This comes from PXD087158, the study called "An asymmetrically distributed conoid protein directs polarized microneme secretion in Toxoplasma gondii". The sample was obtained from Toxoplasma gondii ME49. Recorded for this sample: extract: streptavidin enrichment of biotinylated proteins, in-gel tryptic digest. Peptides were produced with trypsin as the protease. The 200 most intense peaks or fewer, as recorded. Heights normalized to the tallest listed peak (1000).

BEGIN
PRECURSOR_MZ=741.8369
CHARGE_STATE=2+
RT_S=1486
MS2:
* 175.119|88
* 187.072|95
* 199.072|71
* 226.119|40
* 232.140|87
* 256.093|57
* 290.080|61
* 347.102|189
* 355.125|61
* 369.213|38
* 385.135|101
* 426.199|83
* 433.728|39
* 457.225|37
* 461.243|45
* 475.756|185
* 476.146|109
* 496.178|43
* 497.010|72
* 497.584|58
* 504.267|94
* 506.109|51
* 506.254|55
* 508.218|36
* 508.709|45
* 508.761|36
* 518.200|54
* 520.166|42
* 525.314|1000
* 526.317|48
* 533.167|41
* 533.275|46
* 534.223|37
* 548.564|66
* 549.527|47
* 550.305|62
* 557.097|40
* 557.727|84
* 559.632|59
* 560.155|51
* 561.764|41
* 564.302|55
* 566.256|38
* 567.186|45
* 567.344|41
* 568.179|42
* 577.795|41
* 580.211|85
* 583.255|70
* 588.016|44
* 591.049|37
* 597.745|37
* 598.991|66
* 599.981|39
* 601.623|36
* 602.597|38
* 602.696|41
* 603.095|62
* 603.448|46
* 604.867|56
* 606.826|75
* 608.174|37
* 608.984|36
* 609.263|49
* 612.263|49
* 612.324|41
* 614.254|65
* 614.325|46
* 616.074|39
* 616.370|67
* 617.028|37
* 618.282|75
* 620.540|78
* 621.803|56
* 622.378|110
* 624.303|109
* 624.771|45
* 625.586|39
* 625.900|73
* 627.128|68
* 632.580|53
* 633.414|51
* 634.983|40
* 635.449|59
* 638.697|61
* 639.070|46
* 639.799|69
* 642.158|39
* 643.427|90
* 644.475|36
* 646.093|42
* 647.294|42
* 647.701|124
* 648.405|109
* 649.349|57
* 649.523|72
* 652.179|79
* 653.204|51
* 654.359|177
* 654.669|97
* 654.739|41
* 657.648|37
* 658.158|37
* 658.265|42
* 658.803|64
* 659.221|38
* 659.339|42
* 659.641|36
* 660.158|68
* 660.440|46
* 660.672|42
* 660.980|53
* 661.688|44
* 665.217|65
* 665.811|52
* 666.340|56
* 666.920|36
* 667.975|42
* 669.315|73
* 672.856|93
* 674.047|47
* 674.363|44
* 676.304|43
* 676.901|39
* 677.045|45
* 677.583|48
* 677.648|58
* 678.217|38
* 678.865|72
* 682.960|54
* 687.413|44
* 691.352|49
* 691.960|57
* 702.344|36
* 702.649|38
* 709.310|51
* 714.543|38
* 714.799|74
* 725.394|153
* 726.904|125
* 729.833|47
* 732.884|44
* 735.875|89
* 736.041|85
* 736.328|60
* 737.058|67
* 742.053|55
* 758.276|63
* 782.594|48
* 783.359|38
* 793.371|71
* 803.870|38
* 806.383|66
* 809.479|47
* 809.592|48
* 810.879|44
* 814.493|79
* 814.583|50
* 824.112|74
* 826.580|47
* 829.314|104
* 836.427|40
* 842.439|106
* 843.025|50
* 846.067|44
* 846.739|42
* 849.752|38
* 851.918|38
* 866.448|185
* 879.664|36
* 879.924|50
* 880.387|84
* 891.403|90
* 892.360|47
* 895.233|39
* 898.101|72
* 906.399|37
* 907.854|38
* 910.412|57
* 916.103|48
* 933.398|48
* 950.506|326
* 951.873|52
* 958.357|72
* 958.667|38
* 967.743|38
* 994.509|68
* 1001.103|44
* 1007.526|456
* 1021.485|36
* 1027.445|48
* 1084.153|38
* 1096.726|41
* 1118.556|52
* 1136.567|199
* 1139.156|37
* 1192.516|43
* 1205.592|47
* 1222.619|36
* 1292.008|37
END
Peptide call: DAC(+57.02)EGPQAEPPVGR
Probability: 0.99
Modifications: carbamidomethylation on C3; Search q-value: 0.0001; Protein: histone acetyltransferase (GCN5B, S8F3V2); Organism: Toxoplasma gondii; Precursor neutral mass: 1481.659 Da
Interpreted peaks:
- 175.119: y_1
- 232.140: y_2
- 525.314: y_5
- 654.359: y_6
- 725.394: y_7
- 950.506: y_9
- 475.756: y_9(2+)
- 1007.526: y_10
- 504.267: y_10(2+)
- 1136.567: y_11
- 187.072: b_2
- 347.102: b_3
- 476.146: b_4
- 533.167: b_5
- 758.276: b_7
- 829.314: b_8
- 958.357: b_9
- 836.427: y_8-17
- 1118.556: y_11-18
- 639.799: y_12-18(2+)
- 426.199: int(PQAE)
- 526.317: y_5 iso1